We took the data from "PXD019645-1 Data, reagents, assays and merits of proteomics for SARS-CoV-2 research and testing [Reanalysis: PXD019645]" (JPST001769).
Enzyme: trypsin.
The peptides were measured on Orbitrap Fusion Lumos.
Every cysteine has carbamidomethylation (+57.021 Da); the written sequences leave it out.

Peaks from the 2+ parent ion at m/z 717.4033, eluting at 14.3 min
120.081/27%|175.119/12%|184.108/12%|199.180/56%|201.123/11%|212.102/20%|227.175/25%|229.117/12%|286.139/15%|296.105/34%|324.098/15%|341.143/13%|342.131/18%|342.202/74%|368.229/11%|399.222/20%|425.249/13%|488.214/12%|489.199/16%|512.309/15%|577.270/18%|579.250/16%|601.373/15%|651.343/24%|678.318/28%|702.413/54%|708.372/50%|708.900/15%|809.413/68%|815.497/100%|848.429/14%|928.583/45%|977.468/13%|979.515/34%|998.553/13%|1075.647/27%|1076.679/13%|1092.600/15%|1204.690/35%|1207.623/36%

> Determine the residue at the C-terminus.
Arginine, written R.

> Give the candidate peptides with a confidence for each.
QTEFIITAEILR
Posterior probability: 99%

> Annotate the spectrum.
175.119 → y1+ +R
702.413 → y6+
815.497 → y7+ +I
928.583 → y8+ +I
1075.647 → y9+ +F
1204.690 → y10+ +E
212.102 → b2-H2O+
341.143 → b3-H2O+
342.131 → b3-NH3+
488.214 → b4-H2O+
489.199 → b4-NH3+
120.081 → imm. F

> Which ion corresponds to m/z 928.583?
The m/z 928.583 peak is y8+, meaning the last 8 residues (IITAEILR), charge 1+.

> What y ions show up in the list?
y1, y6, y7, y8, y9 and y10.

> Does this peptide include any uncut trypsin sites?
Zero missed sites.